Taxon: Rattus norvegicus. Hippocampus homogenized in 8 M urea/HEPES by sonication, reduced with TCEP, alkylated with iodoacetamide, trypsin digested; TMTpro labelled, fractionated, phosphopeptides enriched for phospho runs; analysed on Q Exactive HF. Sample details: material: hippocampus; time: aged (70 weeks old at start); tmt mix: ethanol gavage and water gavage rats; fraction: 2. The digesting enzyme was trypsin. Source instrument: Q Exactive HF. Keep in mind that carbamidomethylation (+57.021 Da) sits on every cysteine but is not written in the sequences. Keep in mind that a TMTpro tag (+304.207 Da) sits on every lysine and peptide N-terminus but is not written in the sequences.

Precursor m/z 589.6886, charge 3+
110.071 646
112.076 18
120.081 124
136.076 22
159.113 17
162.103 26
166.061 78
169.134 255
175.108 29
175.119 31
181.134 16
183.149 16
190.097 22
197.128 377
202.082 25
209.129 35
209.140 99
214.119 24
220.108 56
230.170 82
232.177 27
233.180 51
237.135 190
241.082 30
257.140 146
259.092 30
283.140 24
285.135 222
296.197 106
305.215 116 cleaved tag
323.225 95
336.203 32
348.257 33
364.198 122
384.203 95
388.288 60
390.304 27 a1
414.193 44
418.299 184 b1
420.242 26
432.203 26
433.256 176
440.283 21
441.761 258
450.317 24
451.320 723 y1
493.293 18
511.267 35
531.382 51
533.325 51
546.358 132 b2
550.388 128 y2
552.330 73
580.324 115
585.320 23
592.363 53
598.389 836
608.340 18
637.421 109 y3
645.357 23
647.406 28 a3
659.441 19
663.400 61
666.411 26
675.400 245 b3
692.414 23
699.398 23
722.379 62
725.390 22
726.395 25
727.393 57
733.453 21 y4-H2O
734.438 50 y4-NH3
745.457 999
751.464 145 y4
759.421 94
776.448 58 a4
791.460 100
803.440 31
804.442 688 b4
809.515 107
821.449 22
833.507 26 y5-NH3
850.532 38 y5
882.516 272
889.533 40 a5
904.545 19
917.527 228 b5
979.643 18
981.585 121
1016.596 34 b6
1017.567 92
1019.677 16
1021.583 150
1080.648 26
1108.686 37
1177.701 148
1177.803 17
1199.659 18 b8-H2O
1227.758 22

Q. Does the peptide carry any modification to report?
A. No, none.

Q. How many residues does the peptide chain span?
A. Number of residues: 10.

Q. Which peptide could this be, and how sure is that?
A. LQEEIVNSVK (0.99)

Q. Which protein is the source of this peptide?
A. Iron-sulfur clusters transporter ABCB7, mitochondrial (Abcb7, Q704E8), residues 736 to 745.

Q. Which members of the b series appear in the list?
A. b1, b2, b3, b4, b5 and b6.

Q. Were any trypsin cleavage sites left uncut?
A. No, none.